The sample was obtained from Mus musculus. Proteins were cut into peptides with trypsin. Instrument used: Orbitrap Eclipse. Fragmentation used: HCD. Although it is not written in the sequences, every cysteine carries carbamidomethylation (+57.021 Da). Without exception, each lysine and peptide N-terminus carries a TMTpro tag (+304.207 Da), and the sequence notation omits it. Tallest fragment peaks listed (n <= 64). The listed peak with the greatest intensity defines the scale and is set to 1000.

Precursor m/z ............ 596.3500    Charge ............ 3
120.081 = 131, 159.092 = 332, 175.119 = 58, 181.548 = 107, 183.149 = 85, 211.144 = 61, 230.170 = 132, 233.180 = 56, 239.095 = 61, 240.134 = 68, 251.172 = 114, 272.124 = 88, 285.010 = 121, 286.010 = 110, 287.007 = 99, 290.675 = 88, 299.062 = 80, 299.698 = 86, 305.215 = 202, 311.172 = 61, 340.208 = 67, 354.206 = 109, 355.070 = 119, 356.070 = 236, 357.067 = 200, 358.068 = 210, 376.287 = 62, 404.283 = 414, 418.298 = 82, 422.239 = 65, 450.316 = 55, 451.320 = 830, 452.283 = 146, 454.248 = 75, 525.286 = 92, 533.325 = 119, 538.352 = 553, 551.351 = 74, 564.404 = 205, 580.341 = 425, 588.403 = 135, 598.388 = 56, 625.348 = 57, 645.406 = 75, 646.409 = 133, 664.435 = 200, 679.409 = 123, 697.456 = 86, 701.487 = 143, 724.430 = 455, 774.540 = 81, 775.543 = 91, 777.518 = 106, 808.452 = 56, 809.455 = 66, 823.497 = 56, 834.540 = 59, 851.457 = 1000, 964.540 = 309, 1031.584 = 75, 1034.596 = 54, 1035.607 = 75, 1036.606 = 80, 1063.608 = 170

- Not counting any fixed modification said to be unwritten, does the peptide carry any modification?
  None.

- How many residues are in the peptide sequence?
  Its length is 10 residues.

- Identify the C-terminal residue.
  Lysine [K].

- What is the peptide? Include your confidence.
  FQVGDLVWSK
Chance of being right: 99%

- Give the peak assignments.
  * 120.081 = immonium F
* 159.092 = immonium W
* 272.124 = internal-VGD
* 305.215 = intact tag
* 354.206 = y3-NH3(2+)
* 451.320 = y1
* 452.283 = b1
* 538.352 = y2
* 580.341 = b2
* 679.409 = b3
* 724.430 = y3
* 823.497 = y4
* 851.457 = b5
* 964.540 = b6
* 1063.608 = b7